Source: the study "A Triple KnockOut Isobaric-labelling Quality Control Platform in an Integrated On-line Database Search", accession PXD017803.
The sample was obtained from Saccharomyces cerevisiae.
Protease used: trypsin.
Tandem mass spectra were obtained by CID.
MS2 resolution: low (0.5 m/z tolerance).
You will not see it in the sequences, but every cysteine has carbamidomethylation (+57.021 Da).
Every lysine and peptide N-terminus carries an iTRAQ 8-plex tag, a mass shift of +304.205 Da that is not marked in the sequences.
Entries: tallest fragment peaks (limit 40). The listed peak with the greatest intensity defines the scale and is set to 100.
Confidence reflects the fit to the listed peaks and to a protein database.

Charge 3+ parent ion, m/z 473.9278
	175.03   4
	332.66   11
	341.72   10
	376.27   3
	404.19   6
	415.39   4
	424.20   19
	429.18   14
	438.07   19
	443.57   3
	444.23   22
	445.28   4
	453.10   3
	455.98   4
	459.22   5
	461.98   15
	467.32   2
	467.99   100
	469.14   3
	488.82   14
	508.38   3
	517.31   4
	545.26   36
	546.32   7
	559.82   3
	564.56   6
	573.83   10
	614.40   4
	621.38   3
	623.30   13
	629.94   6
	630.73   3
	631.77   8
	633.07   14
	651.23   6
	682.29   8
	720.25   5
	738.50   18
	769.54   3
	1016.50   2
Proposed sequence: VCSSHTGLVR
Confidence: 99%
Modified residues: only the fixed ones | Molecular formula: C52[13C]7H102N19[15N]O18S | Explained intensity: 72% | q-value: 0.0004 | Organism: Saccharomyces cerevisiae | Measured neutral mass: 1418.762 Da | Order not shown by the fragments: C2-S3
Fragment ions: 175.03 (y1), 332.66 (y6-18(2+)), 341.72 (y6(2+)), 404.19 (b1), 429.18 (y8(2+) or b5-18(2+)), 438.07 (b5(2+)), 444.23 (y4), 445.28 (y4 13C), 467.99 (precursor-18(3+)), 488.82 (b6(2+)), 517.31 (b7(2+)), 545.26 (y5), 573.83 (b8(2+)), 614.40 (b9-18(2+)), 623.30 (a3 or b9(2+)), 651.23 (b3), 682.29 (y6), 720.25 (b4-18), 738.50 (b4), 1016.50 (y9)